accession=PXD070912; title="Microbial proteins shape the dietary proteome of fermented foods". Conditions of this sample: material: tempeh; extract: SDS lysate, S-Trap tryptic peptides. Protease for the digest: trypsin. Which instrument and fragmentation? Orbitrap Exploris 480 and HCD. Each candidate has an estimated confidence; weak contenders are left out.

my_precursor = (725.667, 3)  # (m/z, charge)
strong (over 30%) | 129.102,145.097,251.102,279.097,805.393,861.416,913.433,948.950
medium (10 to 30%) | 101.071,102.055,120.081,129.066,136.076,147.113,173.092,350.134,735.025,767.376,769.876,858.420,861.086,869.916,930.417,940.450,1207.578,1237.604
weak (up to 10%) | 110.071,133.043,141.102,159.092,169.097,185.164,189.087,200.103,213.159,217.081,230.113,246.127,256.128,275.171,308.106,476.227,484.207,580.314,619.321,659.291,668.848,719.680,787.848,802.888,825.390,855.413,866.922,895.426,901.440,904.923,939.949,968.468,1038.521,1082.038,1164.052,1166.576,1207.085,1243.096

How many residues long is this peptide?
Number of residues: 20.

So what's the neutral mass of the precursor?
2173.979 Da, from (m/z − 1.00728) × 3.

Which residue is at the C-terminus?
Lysine (K)

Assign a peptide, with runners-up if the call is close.
DYASEASDVAQNTKDYAAQK
Estimated confidence: 0.99

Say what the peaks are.
m/z 101.071: imm Q
m/z 102.055: imm E
m/z 129.102: y1-H2O
m/z 136.076: imm Y
m/z 147.113: y1
m/z 189.087: SE-CO internal
m/z 200.103: AQ internal
m/z 217.081: SE internal
m/z 251.102: a2
m/z 275.171: y2
m/z 279.097: b2
m/z 350.134: b3
m/z 580.314: y5
m/z 668.848: y12^2+
m/z 769.876: y14^2+
m/z 805.393: y15^2+
m/z 869.916: y16^2+
m/z 904.923: y17-NH3^2+
m/z 913.433: y17^2+
m/z 939.949: y18-H2O^2+
m/z 948.950: y18^2+
m/z 1038.521: y9
m/z 1166.576: y10

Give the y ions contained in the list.
y1, y2, y5, y9, y10, y12, y14, y15, y16, y17 and y18.